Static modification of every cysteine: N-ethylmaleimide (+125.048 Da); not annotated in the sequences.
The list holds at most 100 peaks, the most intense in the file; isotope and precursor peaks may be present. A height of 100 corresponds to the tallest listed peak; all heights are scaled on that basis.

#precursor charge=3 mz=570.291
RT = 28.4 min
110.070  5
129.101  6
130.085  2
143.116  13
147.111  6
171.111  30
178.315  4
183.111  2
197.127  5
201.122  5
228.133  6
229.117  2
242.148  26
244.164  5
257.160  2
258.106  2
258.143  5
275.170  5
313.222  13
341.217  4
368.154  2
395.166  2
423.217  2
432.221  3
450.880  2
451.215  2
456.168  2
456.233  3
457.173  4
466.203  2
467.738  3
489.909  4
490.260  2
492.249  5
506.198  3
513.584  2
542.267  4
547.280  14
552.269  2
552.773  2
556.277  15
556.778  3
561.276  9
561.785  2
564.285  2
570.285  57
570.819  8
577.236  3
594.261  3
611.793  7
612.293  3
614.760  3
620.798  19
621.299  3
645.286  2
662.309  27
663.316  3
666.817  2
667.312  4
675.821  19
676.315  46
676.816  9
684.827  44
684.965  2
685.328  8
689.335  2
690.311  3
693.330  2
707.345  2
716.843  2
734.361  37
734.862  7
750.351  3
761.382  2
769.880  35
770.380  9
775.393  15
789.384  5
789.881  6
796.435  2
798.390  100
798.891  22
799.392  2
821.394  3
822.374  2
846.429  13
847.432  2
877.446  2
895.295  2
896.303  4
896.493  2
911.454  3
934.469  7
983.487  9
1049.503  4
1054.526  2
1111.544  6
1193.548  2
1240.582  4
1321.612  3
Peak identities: 798.390 y16++; 676.315 y13-NH3++; 684.827 y13++; 734.361 y14++; 769.880 y15++; 171.111 b2+; 662.309 y6+; 242.148 b3+; 798.891 y16++ 13C; 675.821 y13-H2O++; 620.798 y12++; 775.393 y7+; 556.277 y11++; 547.280 y5+; 313.222 a4+; 846.429 y8+; 143.116 a2+; 983.487 y9+; 770.380 y15++ 13C; 676.816 y13-NH3++ 13C; 685.328 y13++ 13C; 934.469 b10+; 734.862 y14++ 13C; 611.793 y12-H2O++; 129.101 y1-H2O+; 228.133 internal VQ; 1111.544 y11+; 147.111 y1+; 789.881 y16-NH3++; 258.143 y2-NH3+; 492.249 y9++; 789.384 y16-H2O++; 110.070 imm. H; 201.122 internal IN[+0.9840]-CO; 275.170 y2+; 341.217 b4+; 1240.582 y12+; 489.909 y14+++; 621.299 y12++ 13C; 467.738 b10++; 612.293 y12-H2O++ 13C; 663.316 y6+ 13C; 432.221 b9++; 556.778 y11++ 13C; 645.286 y6-NH3+; 1054.526 y10+; 257.160 y2-H2O+; 258.106 internal QE; 130.085 y1-NH3+; 229.117 internal IN[+0.9840]; 395.166 internal EGAH; 490.260 y4+; 847.432 y8+ 13C; 423.217 b9-H2O++; 799.392 y16++ 13C2; 564.285 prec-H2O+++
Candidate: LGAVQEGAHAIN[+0.9840]GSQQK (confidence 99%)
Modified residues: deamidation on N12; Share of listed intensity explained: 79%; Precursor neutral mass: 1707.851 Da

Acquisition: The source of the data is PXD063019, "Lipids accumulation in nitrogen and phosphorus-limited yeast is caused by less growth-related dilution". Species in the dataset: Yarrowia lipolytica and Rhodotorula toruloides. The sample: strain: IFO0880; material: cells; method: label-free data-dependent acquisition, Orbitrap Fusion Lumos. The digestion used trypsin. Fragmentation technique: HCD.